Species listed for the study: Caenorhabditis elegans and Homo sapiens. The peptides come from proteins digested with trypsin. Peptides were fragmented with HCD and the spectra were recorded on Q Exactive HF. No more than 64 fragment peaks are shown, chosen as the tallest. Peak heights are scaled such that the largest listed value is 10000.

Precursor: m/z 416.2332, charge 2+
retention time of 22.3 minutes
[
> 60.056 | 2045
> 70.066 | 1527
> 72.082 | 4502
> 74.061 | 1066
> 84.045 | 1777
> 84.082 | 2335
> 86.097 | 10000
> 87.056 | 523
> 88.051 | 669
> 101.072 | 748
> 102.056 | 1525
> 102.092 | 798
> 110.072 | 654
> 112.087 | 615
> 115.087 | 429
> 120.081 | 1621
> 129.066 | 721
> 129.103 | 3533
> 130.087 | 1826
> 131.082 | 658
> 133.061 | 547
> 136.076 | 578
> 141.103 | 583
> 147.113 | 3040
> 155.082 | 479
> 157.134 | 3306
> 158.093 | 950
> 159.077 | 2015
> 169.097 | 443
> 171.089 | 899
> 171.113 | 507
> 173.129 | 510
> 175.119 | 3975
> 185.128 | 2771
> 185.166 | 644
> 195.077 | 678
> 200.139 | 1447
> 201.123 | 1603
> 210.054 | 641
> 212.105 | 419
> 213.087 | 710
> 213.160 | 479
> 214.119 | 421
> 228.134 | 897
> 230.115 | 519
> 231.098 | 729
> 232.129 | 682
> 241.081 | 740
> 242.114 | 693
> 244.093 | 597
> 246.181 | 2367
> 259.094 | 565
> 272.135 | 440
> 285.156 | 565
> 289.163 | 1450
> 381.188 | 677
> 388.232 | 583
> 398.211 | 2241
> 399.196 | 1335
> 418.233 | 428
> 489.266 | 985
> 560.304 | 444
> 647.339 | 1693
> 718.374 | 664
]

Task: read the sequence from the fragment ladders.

The neutral mass calculated from the precursor m/z 416.2332 and charge 2+ is 830.452 Da.

y ladder from the C-terminus, baseline water + proton = 19.018:
y1 147.113: +128.095 = K
y2 246.181: +99.068 = V
y4 418.233: +172.052 = a mass that would fit D + G
y5 489.266: +71.033 = A
y6 560.304: +71.038 = A
y7 647.339: +87.035 = S
y8 718.374: +71.035 = A
Whole peptide (MH+) minus the last y ion: 113.09 = L/I

Putting the steps together: LASAA<172.052>VK. This is not a full sequence. Any L could be I.

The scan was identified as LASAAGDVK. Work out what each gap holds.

GD accounts for the 172.052 gap (calc. 172.048).
Its calculated mass is 830.450 Da, and the precursor gives 830.452.

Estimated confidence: 0.99
Interpreted peaks:
y1 147.113
y2 246.181
y4 418.233
y5 489.266
y6 560.304
y7 647.339
y8 718.374
b2 185.128
y1-H2O 129.103
y1-NH3 130.087
a2 157.134
ASA-H2O internal 212.105
ASA internal 230.115
AGD internal 244.093
immonium V 72.082
immonium K-NH3 84.082
immonium L/I 86.097